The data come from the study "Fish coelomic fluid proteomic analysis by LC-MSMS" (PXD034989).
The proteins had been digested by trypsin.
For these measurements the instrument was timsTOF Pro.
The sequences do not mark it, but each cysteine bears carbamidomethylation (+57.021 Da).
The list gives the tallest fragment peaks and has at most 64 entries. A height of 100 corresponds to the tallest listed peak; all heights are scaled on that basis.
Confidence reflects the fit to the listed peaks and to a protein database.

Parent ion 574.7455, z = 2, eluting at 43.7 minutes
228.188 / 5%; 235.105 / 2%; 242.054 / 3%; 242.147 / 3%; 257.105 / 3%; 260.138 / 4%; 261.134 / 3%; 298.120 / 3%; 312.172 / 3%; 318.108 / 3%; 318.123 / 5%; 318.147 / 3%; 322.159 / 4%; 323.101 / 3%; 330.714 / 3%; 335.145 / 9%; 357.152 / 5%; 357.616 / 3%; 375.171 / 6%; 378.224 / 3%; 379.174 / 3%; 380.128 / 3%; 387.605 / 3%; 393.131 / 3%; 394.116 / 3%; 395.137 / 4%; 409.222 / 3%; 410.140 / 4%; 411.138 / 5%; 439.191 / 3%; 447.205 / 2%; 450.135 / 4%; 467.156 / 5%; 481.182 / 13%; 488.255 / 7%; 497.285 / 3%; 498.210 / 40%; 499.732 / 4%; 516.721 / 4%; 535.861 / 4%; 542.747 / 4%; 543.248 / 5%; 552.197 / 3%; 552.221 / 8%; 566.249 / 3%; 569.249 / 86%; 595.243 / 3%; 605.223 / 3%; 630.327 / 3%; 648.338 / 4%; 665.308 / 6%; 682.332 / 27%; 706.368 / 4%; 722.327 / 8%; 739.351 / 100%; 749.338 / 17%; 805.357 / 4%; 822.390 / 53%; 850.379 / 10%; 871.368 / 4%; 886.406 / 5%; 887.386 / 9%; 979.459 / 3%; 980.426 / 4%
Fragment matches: y2 +CR 335.145, y3 +Y 498.210, y4 +A 569.249, y5 +L 682.332, y6 +G 739.351, b3 +DFM(ox) 410.140, b4 +G 467.156, y2-NH3 318.123, y3-NH3 481.182, y4-NH3 552.221, y5-NH3 665.308, y6-NH3 722.327, y7-CH4SO 822.390, a2 235.105, p-CH4SO++ 542.747, internal-GLA 242.147, internal-M(ox)GL 318.147, internal-AYC 395.137, p-CH4SO++ isotope 543.248
Candidate: DFM(ox)GLAYCR
Certainty: 0.99
Calculated mass: 1147.4791 Da
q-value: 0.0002
Stretches of unproven order: D1-M3, C8-R9